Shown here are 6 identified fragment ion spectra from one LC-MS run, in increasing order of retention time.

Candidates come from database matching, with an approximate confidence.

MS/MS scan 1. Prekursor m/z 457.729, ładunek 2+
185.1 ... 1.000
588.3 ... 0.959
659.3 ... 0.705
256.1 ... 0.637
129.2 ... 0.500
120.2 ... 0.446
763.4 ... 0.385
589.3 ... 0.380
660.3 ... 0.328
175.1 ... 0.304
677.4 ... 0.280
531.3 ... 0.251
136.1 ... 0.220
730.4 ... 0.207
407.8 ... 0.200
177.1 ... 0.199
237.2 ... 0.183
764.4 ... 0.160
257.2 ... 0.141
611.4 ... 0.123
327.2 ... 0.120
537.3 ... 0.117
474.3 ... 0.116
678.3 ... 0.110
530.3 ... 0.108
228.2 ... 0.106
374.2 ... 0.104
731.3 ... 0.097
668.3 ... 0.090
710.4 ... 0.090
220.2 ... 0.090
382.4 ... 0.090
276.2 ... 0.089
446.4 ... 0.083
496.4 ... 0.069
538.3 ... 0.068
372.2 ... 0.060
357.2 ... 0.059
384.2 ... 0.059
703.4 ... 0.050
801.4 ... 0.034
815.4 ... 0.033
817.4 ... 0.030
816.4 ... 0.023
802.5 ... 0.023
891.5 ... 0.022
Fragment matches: 175.1 [y1 +R]; 474.3 [y4 +PCV]; 531.3 [y5 +G]; 588.3 [y6 +G]; 659.3 [y7 +A]; 730.4 [y8 +A]; 801.4 [y9 +A]; 185.1 [b2 +[+42.0106]-AA]; 256.1 [b3 +A]; 327.2 [b4 +A]; 384.2 [b5 +G]; 538.3 [b7 +GP]; 228.2 [a3]; 589.3 [y6 isotope]; 660.3 [y7 isotope]; 731.3 [y8 isotope]
Possible identities:
1. [+42.0106]-AAAAGGPCVR, 90%
Protein's organism: Homo sapiens

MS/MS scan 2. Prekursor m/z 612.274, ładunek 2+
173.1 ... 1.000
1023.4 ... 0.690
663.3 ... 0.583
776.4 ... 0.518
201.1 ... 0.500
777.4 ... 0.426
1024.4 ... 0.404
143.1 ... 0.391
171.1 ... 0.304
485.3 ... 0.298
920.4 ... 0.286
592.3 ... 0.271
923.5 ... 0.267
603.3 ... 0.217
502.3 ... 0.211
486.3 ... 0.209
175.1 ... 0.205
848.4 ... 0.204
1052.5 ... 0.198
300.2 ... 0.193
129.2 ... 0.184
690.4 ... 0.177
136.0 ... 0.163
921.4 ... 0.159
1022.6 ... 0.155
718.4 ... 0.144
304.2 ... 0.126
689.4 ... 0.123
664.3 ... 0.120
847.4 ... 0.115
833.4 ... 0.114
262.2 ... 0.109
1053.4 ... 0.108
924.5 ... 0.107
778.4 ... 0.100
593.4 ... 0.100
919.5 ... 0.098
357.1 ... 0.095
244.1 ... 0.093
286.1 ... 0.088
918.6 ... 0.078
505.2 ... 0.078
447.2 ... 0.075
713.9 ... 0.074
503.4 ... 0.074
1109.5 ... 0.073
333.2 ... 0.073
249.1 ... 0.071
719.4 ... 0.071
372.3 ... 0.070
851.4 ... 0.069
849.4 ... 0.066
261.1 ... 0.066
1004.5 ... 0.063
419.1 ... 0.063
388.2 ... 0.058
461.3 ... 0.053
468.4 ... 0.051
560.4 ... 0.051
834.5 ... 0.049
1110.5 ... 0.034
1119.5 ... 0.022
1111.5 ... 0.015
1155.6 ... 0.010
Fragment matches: 175.1 [y1 +R]; 502.3 [y4 +PMV]; 603.3 [y5 +T]; 718.4 [y6 +D]; 833.4 [y7 +D]; 920.4 [y8 +S]; 1023.4 [y9 +C]; 201.1 [b2 +SL]; 304.2 [b3 +C]; 388.2 [y3-NH3]; 485.3 [y4-NH3]; 1119.5 [y10-NH3]; 286.1 [b3-H2O]; 173.1 [a2]; 503.4 [y4 isotope]; 719.4 [y6 isotope]; 834.5 [y7 isotope]; 921.4 [y8 isotope]; 1024.4 [y9 isotope]
Possible identities:
1. SLCSDDTPMVR, 90%
Protein's organism: Homo sapiens

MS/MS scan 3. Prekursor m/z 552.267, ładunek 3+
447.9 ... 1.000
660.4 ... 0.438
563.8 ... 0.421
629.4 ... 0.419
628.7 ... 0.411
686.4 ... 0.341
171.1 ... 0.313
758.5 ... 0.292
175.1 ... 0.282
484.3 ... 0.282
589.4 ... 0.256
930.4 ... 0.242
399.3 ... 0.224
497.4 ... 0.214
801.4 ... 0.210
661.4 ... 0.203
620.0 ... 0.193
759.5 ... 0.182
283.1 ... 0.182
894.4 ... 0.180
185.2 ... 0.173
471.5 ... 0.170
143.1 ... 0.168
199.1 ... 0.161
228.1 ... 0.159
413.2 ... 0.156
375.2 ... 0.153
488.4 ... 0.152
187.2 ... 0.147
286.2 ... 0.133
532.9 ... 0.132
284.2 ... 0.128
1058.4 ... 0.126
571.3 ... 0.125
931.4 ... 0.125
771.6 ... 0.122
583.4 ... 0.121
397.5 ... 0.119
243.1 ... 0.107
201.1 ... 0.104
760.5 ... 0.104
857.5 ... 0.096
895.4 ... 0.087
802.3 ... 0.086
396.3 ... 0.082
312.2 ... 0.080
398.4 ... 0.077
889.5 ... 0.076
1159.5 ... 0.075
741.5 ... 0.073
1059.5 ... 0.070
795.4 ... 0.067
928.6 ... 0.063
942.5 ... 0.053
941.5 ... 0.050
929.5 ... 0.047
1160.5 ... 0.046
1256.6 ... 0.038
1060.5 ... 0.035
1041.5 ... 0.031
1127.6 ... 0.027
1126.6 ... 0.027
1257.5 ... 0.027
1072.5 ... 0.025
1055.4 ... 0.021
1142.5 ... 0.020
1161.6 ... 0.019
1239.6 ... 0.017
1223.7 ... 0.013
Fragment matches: 175.1 [y1 +R]; 312.2 [y2 +H]; 413.2 [y3 +T]; 484.3 [y4 +A]; 583.4 [y5 +V]; 686.4 [y6 +C]; 801.4 [y7 +D]; 930.4 [y8 +E]; 1058.4 [y9 +Q]; 1159.5 [y10 +T]; 1256.6 [y11 +P]; 628.7 [y11²⁺]; 771.6 [y14²⁺ +GLD]; 171.1 [b2 +LG]; 399.3 [b4 +LD]; 1072.5 [b10]; 396.3 [y3-NH3]; 1041.5 [y9-NH3]; 571.3 [y10-H2O²⁺]; 620.0 [y11-H2O²⁺]; 1055.4 [b10-NH3]; 143.1 [a2]; 802.3 [y7 isotope]; 931.4 [y8 isotope]; 1059.5 [y9 isotope]; 1160.5 [y10 isotope]; 1257.5 [y11 isotope]
Possible identities:
1. LGLDPTQEDCVATHR, 90%
Protein's organism: Homo sapiens

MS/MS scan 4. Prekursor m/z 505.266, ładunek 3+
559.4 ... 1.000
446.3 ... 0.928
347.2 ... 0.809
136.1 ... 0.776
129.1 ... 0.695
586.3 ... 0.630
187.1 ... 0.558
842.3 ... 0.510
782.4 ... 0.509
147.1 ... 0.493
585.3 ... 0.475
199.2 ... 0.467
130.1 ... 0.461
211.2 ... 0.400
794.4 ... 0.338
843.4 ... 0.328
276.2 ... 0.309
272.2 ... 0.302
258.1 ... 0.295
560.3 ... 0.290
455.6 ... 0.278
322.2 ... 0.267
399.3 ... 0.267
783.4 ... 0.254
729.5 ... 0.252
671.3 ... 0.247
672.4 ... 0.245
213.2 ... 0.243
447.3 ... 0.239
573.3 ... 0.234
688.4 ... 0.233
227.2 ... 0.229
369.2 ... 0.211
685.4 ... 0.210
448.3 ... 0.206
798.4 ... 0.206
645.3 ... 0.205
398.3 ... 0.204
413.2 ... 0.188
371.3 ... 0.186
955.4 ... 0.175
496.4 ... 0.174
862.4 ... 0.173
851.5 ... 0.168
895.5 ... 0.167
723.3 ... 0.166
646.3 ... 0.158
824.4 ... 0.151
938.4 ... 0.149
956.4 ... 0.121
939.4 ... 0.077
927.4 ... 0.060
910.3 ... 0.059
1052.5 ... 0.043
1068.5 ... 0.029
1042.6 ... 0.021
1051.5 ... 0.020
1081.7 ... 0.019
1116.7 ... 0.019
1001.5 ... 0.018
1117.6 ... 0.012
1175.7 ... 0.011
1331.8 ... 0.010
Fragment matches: 147.1 [y1 +K]; 276.2 [y2 +E]; 347.2 [y3 +A]; 446.3 [y4 +V]; 559.4 [y5 +L]; 729.5 [y7 +GL]; 1116.7 [y11]; 398.3 [b3 +YPH]; 671.3 [b6 +CAV]; 842.3 [b8 +NG]; 955.4 [b9 +L]; 1068.5 [b10 +L]; 129.1 [y1-H2O]; 258.1 [y2-H2O]; 824.4 [b8-H2O]; 938.4 [b9-NH3]; 927.4 [a9]; 136.1 [immonium Y]; 447.3 [y4 isotope]; 560.3 [y5 isotope]; 843.4 [b8 isotope]; 939.4 [b9-NH3 isotope]; 956.4 [b9 isotope]; 1117.6 [y11 isotope]
Possible identities:
1. YPHCAVNGLLVAEK, 90%
Protein's organism: Homo sapiens

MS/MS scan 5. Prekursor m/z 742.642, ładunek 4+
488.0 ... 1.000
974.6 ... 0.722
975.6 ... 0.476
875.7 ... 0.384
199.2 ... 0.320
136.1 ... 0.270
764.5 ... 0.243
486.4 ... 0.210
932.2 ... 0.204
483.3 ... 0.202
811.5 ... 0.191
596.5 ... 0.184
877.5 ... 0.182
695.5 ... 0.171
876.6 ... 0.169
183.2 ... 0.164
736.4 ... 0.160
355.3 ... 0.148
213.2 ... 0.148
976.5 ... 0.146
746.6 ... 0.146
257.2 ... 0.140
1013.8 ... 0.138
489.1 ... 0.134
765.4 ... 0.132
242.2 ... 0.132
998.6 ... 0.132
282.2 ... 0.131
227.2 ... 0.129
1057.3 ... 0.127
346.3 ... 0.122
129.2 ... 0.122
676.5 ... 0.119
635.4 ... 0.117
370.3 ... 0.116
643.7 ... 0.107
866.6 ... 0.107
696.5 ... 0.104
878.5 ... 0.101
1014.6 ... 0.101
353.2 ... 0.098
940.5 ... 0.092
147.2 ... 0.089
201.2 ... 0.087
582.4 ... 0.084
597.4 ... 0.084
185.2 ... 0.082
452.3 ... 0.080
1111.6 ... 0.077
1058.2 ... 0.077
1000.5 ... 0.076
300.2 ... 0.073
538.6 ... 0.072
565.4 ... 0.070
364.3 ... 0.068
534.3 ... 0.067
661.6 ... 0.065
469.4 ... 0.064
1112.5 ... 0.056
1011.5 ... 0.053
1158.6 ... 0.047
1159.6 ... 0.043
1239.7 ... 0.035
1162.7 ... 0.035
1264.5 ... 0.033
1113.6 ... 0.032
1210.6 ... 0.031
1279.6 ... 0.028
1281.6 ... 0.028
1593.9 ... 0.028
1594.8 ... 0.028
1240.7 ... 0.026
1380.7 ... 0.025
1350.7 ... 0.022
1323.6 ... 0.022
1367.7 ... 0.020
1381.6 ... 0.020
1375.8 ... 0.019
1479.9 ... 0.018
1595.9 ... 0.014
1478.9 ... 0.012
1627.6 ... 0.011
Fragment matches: 147.2 [y1 +K]; 635.4 [y5]; 764.5 [y6 +E]; 877.5 [y7 +L]; 974.6 [y8 +P]; 488.0 [y8²⁺]; 538.6 [y9²⁺ +T]; 1162.7 [y10 +S]; 227.2 [b2 +II]; 355.3 [b3 +Q]; 483.3 [b4 +Q]; 596.5 [b5 +I]; 695.5 [b6 +V]; 1350.7 [b12]; 1478.9 [b13 +Q]; 1593.9 [b14 +D]; 129.2 [y1-H2O]; 736.4 [y13-H2O²⁺]; 199.2 [a2]; 242.2 [y2-H2O or b4²⁺]; 597.4 [b5 isotope]; 765.4 [y6 isotope]; 878.5 [y7 isotope]; 975.6 [y8 isotope]; 1594.8 [b14 isotope]
Possible identities:
1. IIQQIVIQNDKGQDPDSTPLENFNIK, 99%
Mods: none
Protein's organism: Homo sapiens

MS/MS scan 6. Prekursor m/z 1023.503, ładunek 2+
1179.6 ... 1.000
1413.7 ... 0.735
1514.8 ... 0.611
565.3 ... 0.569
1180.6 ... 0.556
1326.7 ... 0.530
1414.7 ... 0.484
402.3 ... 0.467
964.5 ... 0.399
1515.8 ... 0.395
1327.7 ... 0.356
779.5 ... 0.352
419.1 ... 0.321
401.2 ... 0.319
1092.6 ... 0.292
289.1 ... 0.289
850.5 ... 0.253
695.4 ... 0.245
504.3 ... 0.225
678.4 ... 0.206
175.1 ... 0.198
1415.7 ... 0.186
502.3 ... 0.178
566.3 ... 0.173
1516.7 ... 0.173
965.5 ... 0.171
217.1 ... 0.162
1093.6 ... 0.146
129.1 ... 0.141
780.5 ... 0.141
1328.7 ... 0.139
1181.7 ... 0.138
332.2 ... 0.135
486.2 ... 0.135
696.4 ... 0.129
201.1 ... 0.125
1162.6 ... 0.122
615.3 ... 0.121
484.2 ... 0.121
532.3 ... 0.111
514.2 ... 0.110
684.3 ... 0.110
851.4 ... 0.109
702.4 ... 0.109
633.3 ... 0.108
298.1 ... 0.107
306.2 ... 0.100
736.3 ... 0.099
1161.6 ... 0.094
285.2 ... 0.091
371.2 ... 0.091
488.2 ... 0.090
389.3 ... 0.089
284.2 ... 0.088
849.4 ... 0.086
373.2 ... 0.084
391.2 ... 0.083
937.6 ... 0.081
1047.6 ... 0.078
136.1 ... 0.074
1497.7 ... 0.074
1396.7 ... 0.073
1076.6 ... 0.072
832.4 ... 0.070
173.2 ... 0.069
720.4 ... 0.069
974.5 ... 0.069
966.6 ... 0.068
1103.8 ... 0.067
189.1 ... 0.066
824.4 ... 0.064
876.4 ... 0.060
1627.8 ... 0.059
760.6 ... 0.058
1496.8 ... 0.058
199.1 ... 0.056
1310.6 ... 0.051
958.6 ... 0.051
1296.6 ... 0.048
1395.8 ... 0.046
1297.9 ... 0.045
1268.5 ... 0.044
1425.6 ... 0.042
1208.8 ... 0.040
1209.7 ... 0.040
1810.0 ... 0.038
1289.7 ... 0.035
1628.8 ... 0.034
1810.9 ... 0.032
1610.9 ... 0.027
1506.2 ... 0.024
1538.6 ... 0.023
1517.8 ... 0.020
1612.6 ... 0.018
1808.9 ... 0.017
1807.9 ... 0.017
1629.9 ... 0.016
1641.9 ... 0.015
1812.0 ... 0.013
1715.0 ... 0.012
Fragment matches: 175.1 [y1 +R]; 289.1 [y2 +N]; 402.3 [y3 +L]; 565.3 [y4 +Y]; 678.4 [y5 +L]; 779.5 [y6 +T]; 850.5 [y7 +A]; 964.5 [y8 +N]; 1092.6 [y9 +Q]; 1179.6 [y10 +S]; 1326.7 [y11 +F]; 1413.7 [y12 +S]; 1514.8 [y13 +T]; 1627.8 [y14 +L]; 217.1 [b2 +LC]; 332.2 [b3 +D]; 419.1 [b4 +S]; 532.3 [b5 +L]; 633.3 [b6 +T]; 720.4 [b7 +S]; 832.4 [y7-H2O]; 1161.6 [y10-H2O]; 1162.6 [y10-NH3]; 1395.8 [y12-H2O]; 1396.7 [y12-NH3]; 1496.8 [y13-H2O]; 1497.7 [y13-NH3]; 1610.9 [y14-NH3]; 199.1 [b2-H2O]; 401.2 [b4-H2O]; 514.2 [b5-H2O]; 615.3 [b6-H2O]; 702.4 [b7-H2O]; 849.4 [b8-H2O]; 189.1 [a2]; 391.2 [a4]; 504.3 [a5]; 136.1 [immonium Y]; 566.3 [y4 isotope]; 780.5 [y6 isotope]; 851.4 [y7 isotope]; 965.5 [y8 isotope]; 1093.6 [y9 isotope]; 1180.6 [y10 isotope]; 1327.7 [y11 isotope]; 1414.7 [y12 isotope]; 1515.8 [y13 isotope]; 1628.8 [y14 isotope]
Possible identities:
1. LCDSLTSFSQNATLYLNR, 90%
Protein's organism: Homo sapiens

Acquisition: The sample comes from Homo sapiens. GFP-Trap pull-down from transfected HEK cell lysates, on-bead trypsin/LysC digestion, C18 StageTip desalting; nanoLC C18 50 cm, 100 min gradient, Orbitrap Fusion with HCD and ion-trap MS/MS; Sequest HT/Proteome Discoverer search results (.msf). Recorded for this sample: strain: HEK; material: cell lysate; extract: GFP-Trap immunoprecipitation, on-bead trypsin/LysC digest; time: 2 days after transfection. Digestion: trypsin. Which instrument and fragmentation? Orbitrap Fusion and HCD. Fragment masses are of low resolution, good to about 0.5 m/z.